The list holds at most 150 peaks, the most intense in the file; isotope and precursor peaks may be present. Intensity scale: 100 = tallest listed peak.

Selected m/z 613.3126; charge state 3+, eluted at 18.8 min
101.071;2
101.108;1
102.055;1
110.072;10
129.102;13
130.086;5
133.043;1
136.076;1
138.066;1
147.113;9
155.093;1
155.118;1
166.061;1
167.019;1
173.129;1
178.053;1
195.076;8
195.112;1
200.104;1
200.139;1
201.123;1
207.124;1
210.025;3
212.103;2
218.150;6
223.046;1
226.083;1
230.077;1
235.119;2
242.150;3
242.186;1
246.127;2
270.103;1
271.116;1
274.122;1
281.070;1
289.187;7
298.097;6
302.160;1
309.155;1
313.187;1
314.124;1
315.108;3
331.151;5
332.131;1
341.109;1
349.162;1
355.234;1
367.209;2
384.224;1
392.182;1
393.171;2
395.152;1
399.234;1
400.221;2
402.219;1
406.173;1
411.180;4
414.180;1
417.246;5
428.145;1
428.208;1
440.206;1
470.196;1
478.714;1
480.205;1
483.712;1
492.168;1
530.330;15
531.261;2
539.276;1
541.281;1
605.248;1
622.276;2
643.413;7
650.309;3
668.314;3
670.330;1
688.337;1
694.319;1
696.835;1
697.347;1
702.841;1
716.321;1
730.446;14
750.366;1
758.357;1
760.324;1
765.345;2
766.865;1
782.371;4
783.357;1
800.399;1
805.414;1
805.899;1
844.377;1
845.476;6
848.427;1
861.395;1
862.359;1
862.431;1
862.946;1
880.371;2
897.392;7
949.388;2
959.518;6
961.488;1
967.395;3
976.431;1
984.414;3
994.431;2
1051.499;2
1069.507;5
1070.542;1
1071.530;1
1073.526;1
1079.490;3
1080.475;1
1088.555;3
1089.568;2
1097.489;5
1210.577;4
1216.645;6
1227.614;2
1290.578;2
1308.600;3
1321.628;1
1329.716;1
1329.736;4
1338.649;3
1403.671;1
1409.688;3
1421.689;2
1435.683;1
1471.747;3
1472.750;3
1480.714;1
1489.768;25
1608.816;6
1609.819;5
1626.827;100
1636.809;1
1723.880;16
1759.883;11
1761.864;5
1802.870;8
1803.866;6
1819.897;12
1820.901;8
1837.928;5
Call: none found
Neutral mass: 1836.916 Da

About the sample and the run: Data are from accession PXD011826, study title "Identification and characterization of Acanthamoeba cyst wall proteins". Organism of origin: Acanthamoeba castellanii str. Neff. Digestion: trypsin.